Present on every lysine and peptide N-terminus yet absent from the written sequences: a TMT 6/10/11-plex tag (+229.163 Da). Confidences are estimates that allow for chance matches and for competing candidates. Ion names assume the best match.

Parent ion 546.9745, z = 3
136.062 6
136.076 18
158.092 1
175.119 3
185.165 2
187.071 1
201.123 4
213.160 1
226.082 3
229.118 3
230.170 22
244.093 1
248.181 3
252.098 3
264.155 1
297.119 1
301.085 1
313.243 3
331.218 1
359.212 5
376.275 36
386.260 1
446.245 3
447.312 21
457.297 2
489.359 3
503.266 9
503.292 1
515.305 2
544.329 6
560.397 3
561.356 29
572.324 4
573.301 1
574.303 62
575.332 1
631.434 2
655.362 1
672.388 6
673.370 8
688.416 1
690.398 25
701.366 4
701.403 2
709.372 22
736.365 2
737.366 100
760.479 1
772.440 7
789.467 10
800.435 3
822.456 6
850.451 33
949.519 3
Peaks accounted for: imm Y 136.076, int(IV-CO) 185.165, int(VE-CO) 201.123, int(IV) 213.160, int(EN-H2O) 226.082, int(VE) 229.118, tag ion 230.170, int(EN) 244.093, a1 331.218, b1 359.212, y1 376.275, b2 446.245, y2 447.312, b3 503.266, y3-NH3 544.329, y3 561.356, b4 574.303, y4-H2O 672.388, y4-NH3 673.370, y4 690.398, a5 709.372, b5 737.366, y5-NH3 772.440, y5 789.467, a6 822.456, b6 850.451, b7 949.519
Best hit: ESGAYIVENAK
Confidence: 99%
Modified residues: only the fixed ones; Elemental formula: C67[13C]8H121N15[15N]2O23; Share of listed intensity explained: 88%; Backbone bonds with an ion: 10 of 10; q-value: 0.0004; Protein: Queuosine 5'-phosphate N-glycosylase/hydrolase (Dmel\CG9752, Q9W2I2); Taxon: Drosophila melanogaster

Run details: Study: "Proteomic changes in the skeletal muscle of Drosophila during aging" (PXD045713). The sample was obtained from Drosophila melanogaster. Recorded for this sample: run type: fraction series; strain: w1118; material: thorax (skeletal muscle), male; mixed conditions: age 1 week and 8 weeks; fraction: 8. Protease used: trypsin. Spectra from Orbitrap Fusion, fragmentation method HCD.